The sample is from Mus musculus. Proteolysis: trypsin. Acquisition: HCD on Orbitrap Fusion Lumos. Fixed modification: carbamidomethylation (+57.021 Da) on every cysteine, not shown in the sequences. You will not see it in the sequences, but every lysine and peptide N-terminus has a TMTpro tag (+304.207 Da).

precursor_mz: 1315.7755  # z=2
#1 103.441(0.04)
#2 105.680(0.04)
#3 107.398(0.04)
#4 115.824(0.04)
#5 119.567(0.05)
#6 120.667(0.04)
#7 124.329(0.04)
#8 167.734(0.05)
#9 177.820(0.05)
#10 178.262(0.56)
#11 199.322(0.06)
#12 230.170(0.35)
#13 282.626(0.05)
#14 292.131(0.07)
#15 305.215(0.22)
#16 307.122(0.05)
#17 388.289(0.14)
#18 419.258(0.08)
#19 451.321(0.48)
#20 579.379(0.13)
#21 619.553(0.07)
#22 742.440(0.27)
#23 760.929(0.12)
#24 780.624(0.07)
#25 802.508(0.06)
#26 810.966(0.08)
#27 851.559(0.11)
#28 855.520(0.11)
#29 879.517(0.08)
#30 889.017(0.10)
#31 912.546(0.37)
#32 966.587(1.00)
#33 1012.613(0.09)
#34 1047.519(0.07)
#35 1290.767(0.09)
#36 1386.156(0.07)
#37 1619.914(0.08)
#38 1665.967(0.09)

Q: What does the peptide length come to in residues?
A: It contains 15 residues.

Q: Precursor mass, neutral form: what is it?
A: A neutral mass of 2629.536 Da follows from (m/z − 1.00728) × 2.

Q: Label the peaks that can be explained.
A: 966.59 [b3], 451.32 [y1], 912.55 [y5], 742.44 [y3], 305.22 [intact tag], 579.38 [y2], 760.93 [b8++], 855.52 [y4], 851.56 [b2], 1290.77 [b6], 419.26 [b1], 879.52 [b11-H2O++], 1619.91 [b9], 292.13 [int. YQ]

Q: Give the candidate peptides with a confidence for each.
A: NKDPLNETVVGLYQK - 0.99

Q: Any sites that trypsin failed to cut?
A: 1 missed: after K2.

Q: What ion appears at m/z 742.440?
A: That peak, m/z 742.440, is y3: the last 3 residues (YQK), charge 1+.